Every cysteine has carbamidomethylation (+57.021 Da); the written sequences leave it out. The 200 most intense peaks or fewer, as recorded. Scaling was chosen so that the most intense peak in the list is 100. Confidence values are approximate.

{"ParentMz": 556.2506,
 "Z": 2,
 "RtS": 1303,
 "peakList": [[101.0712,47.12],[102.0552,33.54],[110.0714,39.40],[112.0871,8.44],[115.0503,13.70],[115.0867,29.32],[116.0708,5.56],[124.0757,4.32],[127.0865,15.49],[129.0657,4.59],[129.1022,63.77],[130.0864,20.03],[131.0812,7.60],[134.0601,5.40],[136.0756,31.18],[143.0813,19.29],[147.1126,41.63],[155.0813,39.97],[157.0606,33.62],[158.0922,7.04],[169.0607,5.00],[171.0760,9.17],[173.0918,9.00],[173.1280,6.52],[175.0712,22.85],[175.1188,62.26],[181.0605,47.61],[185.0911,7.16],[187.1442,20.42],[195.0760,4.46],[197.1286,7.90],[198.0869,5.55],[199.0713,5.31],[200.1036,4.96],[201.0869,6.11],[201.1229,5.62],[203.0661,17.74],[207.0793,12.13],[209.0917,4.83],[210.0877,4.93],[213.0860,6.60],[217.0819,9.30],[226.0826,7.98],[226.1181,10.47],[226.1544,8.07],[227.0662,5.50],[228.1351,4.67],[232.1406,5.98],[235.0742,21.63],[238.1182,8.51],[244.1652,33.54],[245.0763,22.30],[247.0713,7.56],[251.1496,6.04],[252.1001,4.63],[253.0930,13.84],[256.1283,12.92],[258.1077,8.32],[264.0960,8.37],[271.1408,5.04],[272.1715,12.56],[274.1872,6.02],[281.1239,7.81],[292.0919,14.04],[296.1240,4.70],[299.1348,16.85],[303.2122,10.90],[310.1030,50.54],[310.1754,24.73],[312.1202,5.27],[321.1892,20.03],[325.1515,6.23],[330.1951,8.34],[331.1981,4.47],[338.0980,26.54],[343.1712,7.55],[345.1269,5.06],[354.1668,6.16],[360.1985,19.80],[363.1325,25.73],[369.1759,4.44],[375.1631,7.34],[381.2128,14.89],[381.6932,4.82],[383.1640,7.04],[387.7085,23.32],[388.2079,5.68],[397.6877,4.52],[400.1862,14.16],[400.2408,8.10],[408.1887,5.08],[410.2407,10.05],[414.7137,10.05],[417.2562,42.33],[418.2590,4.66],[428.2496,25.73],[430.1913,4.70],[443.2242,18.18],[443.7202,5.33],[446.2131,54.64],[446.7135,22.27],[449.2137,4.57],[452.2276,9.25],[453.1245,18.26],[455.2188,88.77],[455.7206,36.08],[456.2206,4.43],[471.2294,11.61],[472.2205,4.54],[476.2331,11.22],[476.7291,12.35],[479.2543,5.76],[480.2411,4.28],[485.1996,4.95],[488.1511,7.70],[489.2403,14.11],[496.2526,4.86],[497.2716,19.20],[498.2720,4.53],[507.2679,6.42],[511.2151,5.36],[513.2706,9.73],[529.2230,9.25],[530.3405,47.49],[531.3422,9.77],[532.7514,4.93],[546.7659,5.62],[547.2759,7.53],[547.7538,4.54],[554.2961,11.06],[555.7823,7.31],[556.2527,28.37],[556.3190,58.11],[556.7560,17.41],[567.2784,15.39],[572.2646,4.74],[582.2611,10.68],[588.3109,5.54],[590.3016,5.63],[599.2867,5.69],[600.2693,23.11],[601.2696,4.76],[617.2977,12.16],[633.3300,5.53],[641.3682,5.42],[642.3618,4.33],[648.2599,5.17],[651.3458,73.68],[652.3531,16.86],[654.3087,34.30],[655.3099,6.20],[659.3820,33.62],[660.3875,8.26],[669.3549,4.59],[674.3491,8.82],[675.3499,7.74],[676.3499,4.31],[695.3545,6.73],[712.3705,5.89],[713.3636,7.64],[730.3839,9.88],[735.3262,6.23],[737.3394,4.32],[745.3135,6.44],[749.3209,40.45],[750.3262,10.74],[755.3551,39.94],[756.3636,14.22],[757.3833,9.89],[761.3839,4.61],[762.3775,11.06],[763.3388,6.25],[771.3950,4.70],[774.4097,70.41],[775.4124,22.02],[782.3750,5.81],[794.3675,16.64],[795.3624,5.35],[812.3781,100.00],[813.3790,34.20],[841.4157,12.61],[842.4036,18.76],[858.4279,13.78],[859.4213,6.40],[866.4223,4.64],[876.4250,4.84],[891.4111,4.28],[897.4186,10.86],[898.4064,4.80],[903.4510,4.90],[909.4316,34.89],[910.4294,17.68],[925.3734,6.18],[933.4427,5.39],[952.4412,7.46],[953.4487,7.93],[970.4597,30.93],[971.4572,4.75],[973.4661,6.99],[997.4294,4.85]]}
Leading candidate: SDPGTSGEAYK (confidence 0.99)
PTMs: none; Monoisotopic mass: 1110.4829 Da; Explained intensity: 28%; Bond coverage: 8 of 10; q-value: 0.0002; Protein: Presenilin-associated rhomboid-like protein, mitochondrial (PARL, Q9H300); Organism: Homo sapiens; Precursor neutral mass: 1110.487 Da; Residues the ladder does not order: S1-D2, G7-E8
Explained peaks: 147.1126 (y1), 310.1754 (y2), 381.2128 (y3), 567.2784 (y5), 654.3087 (y6), 755.3551 (y7), 812.3781 (y8), 909.4316 (y9), 455.2188 (y9++), 203.0661 (b2), 129.1022 (y1-H2O), 130.0864 (y1-NH3), 737.3394 (y7-H2O), 369.1759 (y7-H2O++), 794.3675 (y8-H2O), 397.6877 (y8-H2O++), 446.2131 (y9-H2O++), 175.0712 (a2), 238.1182 (int PGT-H2O), 256.1283 (int PGT), 258.1077 (int GEA), 529.2230 (int PGTSGE), 102.0552 (immonium E), 136.0756 (immonium Y), 446.7135 (y9-H2O++ M+1), 455.7206 (y9++ M+1), 456.2206 (y9++ M+2), 655.3099 (y6 M+1), 756.3636 (y7 M+1), 813.3790 (y8 M+1), 910.4294 (y9 M+1)

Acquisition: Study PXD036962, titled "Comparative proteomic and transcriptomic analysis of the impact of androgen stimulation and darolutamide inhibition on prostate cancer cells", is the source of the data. Species of origin: Homo sapiens. Sample conditions: strain: VCaP; material: prostate cancer cell line. Cleaved with trypsin. MS/MS on Q Exactive Plus, fragmentation by HCD.